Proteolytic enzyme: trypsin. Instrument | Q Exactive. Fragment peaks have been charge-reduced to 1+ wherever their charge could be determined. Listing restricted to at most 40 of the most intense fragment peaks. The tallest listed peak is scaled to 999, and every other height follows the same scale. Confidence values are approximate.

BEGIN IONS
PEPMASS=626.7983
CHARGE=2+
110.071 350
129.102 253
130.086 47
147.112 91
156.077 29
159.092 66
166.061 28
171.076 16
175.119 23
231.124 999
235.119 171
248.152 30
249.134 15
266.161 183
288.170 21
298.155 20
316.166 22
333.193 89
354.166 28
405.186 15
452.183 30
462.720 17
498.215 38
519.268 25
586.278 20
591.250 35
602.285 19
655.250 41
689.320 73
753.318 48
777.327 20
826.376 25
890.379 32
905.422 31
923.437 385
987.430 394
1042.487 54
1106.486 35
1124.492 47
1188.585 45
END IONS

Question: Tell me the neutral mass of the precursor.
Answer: The neutral mass is 1251.582 Da, from (m/z − 1.00728) × 2.

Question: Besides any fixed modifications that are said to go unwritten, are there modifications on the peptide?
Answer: Yes. On the peptide: oxidation on M6.

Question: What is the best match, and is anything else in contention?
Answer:
#1 KHPHSM[Oxidation]GEWK | high

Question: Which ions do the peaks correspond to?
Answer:
  147.112 y1
  333.193 y2
  753.318 y6
  890.379 y7
  987.430 y8
  1124.492 y9
  266.161 b2
  1106.486 b9
  129.102 y1-H2O
  130.086 y1-NH3
  316.166 y2-NH3
  689.320 y6-CH4SO
  923.437 y8-CH4SO
  248.152 b2-H2O
  249.134 b2-NH3
  1042.487 b9-CH4SO
  655.250 int(PHSM[Oxidation]GE)
  110.071 Imm-H
  159.092 Imm-W

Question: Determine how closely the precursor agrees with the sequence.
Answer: m/z (calc) = 626.7982; error = +0.1 ppm.